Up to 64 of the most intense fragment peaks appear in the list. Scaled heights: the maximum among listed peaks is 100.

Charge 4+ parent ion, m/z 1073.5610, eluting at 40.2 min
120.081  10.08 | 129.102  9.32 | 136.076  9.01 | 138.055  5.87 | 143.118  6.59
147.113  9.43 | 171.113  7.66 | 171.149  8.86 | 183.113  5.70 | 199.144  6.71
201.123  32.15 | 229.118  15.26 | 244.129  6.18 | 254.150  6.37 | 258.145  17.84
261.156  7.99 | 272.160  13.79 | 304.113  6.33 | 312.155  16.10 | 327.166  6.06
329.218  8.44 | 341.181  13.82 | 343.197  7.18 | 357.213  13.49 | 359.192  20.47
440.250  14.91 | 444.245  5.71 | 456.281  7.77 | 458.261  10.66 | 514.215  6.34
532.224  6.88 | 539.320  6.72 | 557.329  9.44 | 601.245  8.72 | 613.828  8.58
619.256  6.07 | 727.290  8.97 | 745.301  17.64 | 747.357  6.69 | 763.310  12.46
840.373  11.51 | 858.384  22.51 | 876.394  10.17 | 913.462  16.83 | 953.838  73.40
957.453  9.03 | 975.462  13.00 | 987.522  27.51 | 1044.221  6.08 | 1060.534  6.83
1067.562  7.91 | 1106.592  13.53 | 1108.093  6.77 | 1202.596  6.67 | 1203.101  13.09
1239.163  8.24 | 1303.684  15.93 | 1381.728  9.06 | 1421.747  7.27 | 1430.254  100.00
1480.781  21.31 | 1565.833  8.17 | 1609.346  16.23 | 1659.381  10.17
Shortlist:
1) EVTSDSGSIVVSGLTPGVEYVYTIQVLRDGQERDAPIVNK (confidence 90%)
Chemical formula: C187H304N50O65
Calculated mass: 4290.2020 Da
Precursor mass error: +3.0 ppm
Share of listed intensity explained: 77%
Protein match: Fibronectin (FN1, P02751)
Protein positions: 1130-1169
Organism: Homo sapiens
Observed mass: 4290.215 Da
Order not shown by the fragments: E1-V2, T3-D5, G7-S8, G13-L14, G17-V18, Y20-V21, Y22-D29, G30-V38
Matched peaks:
129.102: y1-H2O
136.076: imm. Y
143.118: internal GL-CO
147.113: y1
171.113: internal GL
171.149: internal VV-CO
199.144: internal VV
201.123: a2
229.118: b2
244.129: y2-NH3
254.150: internal PGV
258.145: internal GSI
261.156: y2
272.160: internal GLT
304.113: internal TSD
312.155: b3-H2O
343.197: y3-NH3
357.213: internal GSIV
359.192: internal SGLT
456.281: y4-NH3
514.215: b5-H2O
532.224: b5
601.245: b6-H2O
613.828: y11++
619.256: b6
745.301: b8-H2O
763.310: b8
858.384: b9-H2O
876.394: b9
953.838: y25+++
957.453: b10-H2O
975.462: b10
987.522: y26+++
1044.221: y28+++
1108.093: y19++
1239.163: y21++
1303.684: y22++
1381.728: y24++
1421.747: y25-NH3++
1430.254: y25++
1480.781: y26++
1565.833: y28++
1609.346: y29++

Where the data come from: The sample is from Homo sapiens. Sample conditions: material: blood plasma; clinical group: obesity; extract: undepleted plasma digest. Digest: trypsin. The experiment used HCD for fragmentation.